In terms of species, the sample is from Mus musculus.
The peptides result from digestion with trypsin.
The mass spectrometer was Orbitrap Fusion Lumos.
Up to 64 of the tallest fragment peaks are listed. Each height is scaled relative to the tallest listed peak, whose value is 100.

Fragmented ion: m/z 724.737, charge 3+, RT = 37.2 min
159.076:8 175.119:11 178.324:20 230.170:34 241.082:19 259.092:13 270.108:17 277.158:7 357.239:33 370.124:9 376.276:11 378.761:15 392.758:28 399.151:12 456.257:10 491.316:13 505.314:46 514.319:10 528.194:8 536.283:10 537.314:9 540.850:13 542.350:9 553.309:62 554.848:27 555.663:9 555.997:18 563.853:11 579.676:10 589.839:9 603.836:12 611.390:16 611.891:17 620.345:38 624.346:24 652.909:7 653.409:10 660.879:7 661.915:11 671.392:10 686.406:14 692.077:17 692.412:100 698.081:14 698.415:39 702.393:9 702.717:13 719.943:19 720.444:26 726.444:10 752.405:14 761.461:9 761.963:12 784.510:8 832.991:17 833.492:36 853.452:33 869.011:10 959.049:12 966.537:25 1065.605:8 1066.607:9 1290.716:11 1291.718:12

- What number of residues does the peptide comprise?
  The peptide is 16 residues long.

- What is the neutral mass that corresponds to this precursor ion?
  (m/z − 1.00728) × 3 = 2171.189 Da.

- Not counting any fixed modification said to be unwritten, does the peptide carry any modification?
  Yes. Present: a TMT 6/10/11-plex tag on the N-terminus, a TMT 6/10/11-plex tag on K1 and phosphorylation on S3.

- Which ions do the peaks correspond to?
  175.119 is y1, 230.170 is intact tag, 277.158 is y5^2+, 357.239 is b3-H3PO4^2+, 392.758 is b4-H3PO4^2+, 456.257 is y4, 505.314 is b6-H3PO4^2+, 536.283 is y5-NH3, 553.309 is y5, 554.848 is b7-H3PO4^2+, 603.836 is b7^2+, 611.390 is b8-H3PO4^2+, 611.891 is b8-H3PO4^2+ isotope, 624.346 is y6, 661.915 is b9-H3PO4^2+, 692.077 is p-H3PO4^3+, 702.393 is b9-NH3^2+, 752.405 is y7, 761.461 is b11-H3PO4^2+, 761.963 is b11-H3PO4^2+ isotope, 784.510 is b4-H3PO4, 853.452 is y8, 966.537 is y9, 1065.605 is y10, 1066.607 is y10 isotope, 1290.716 is y12, 1291.718 is y12 isotope

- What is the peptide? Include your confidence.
  [+229.1629]-K[+229.1629]GS[+79.9663]APQVLTQAPPPSR
Chance of being right: 99%

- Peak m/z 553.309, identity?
  m/z 553.309 represents y5, namely the last 5 residues (PPPSR), charge 1+.